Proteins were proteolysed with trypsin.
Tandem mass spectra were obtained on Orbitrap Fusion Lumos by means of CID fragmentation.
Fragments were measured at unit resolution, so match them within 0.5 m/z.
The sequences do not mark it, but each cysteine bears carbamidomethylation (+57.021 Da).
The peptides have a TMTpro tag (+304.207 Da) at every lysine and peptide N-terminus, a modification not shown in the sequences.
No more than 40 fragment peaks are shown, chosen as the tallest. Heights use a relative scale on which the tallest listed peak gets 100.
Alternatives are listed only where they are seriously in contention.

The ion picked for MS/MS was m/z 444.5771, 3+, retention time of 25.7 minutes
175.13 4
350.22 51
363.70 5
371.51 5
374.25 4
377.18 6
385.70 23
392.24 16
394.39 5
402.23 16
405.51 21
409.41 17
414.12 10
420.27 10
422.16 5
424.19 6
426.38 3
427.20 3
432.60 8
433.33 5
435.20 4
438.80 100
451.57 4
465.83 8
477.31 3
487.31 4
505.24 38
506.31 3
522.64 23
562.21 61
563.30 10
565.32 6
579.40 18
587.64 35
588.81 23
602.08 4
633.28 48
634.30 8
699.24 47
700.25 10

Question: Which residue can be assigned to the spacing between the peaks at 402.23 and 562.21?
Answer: The observed gap, 159.98, agrees with the residue mass of cysteine (C) with carbamidomethylation, 160.03.

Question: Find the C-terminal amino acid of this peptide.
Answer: R, arginine.

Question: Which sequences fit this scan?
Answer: SIQHCNIR (prob. 0.99)

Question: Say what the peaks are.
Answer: 175.13: y1; 350.22: y5 2+; 385.70: b4 2+; 392.24: b1; 402.23: y3; 414.12: y6 2+; 438.80: prec-H2O 3+; 465.83: b5 2+; 477.31: a2; 487.31: b2-H2O; 505.24: b2; 506.31: b2 M+1; 522.64: b6 2+; 562.21: y4; 563.30: y4 M+1; 579.40: b7 2+; 633.28: b3; 634.30: b3 M+1; 699.24: y5; 700.25: y5 M+1

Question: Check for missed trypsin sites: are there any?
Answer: The peptide contains none.

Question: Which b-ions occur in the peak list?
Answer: b1, b2, b3, b4, b5, b6 and b7.

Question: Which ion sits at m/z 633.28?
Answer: m/z 633.28 represents b3, namely the first 3 residues (SIQ), charge 1+.

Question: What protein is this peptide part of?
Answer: Fibrillin-1 (FBN1, P35555), residues 115 to 122.